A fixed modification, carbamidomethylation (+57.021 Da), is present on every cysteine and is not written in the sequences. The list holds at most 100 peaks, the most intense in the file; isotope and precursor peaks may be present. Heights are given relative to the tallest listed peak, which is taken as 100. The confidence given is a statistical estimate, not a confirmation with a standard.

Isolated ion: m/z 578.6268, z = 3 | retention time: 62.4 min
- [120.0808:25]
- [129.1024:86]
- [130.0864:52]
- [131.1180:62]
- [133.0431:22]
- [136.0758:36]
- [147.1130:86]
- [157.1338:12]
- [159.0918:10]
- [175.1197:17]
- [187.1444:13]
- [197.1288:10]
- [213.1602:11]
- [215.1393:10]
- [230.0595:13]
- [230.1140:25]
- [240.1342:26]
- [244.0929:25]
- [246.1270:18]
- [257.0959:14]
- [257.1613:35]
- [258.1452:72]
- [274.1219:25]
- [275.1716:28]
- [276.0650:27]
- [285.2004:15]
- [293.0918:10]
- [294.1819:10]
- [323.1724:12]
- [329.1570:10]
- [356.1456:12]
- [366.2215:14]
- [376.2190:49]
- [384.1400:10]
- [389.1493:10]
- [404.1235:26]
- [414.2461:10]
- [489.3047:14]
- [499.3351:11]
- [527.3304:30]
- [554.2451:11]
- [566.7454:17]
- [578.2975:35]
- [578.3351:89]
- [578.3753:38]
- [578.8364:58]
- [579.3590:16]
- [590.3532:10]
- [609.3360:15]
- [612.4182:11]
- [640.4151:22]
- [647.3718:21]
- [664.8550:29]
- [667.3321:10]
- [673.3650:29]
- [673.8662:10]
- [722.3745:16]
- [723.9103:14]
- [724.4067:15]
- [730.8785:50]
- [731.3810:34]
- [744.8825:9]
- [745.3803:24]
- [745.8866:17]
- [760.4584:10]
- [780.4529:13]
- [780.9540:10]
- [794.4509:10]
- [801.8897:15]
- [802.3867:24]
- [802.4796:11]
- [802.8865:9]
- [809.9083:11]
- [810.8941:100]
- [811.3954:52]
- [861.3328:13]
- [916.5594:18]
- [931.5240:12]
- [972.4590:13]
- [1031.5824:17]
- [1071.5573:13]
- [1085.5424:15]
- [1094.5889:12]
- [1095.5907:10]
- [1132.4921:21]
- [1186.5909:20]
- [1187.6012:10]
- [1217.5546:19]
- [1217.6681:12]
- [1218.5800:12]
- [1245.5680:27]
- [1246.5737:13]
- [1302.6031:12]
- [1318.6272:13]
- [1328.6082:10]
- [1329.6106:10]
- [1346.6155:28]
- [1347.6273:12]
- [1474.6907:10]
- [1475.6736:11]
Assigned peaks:
| m/z | ion |
|---|---|
| 147.1130 | y1 +K |
| 275.1716 | y2 +Q |
| 376.2190 | y3 +T |
| 489.3047 | y4 +L |
| 590.3532 | y5 +T |
| 647.3718 | y6 +G |
| 760.4584 | y7 +L |
| 916.5594 | y8 +R |
| 1031.5824 | y9 +D |
| 1217.6681 | y10 +W |
| 609.3360 | y10^2 |
| 673.3650 | y11^2 +Q |
| 730.8785 | y12^2 +D |
| 810.8941 | y13^2 +C |
| 274.1219 | b2 +IC |
| 389.1493 | b3 +D |
| 1245.5680 | b10 |
| 129.1024 | y1-H2O |
| 130.0864 | y1-NH3 |
| 257.1613 | y2-H2O |
| 258.1452 | y2-NH3 |
| 664.8550 | y11-NH3^2 |
| 801.8897 | y13-H2O^2 |
| 802.3867 | y13-NH3^2 |
| 246.1270 | a2 |
| 404.1235 | int(CDQ) |
| 133.0431 | Imm-C(cam) |
| 159.0918 | Imm-W |
| 673.8662 | y11^2 M+1 |
| 731.3810 | y12^2 M+1 |
| 802.8865 | y13-NH3^2 M+1 |
| 811.3954 | y13^2 M+1 |
| 1246.5737 | b10 M+1 |
Top hit: ICDQWDRLGTLTQK
Confidence: 0.99
Modifications: only the fixed ones; Formula: C74H120N22O24S; Calculated monoisotopic mass: 1732.8567 Da; Precursor mass error: +1.1 ppm; Share of listed intensity explained: 46%; Cleavages seen: 13 of 13; Species: Homo sapiens; Observed mass: 1732.859 Da; Residues the ladder does not order: none

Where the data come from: Source species: Homo sapiens. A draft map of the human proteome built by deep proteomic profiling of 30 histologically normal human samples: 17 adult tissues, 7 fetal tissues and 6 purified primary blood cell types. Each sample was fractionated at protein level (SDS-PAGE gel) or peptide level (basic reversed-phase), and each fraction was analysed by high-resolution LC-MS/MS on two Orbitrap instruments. The sample: clinical group: histologically normal; time: fetal; material: heart; extract: basic reversed-phase peptide fractionation; method: basic reversed-phase fractionation, LTQ Orbitrap Elite; fraction: 10. The protein sample was treated with trypsin for digestion. Frag. method: HCD.